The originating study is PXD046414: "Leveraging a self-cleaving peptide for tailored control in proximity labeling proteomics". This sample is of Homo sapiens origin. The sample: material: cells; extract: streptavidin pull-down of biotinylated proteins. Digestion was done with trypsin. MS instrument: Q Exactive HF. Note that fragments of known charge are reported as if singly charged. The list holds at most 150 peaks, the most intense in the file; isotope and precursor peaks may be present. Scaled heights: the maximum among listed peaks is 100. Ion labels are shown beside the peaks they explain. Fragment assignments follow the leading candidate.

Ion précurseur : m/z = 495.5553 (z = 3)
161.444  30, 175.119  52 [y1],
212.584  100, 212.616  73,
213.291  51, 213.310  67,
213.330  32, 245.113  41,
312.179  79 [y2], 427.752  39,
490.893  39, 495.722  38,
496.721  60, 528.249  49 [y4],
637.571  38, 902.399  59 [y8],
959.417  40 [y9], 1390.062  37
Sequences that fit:
  YPAGHGSASESEHR	90%
Chemical formula: C61H89N21O23; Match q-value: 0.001; Source protein: Nuclear receptor-interacting protein 1 (NRIP1, P48552); Residues the ladder does not order: Y1-H5, S7-E10, S11-E12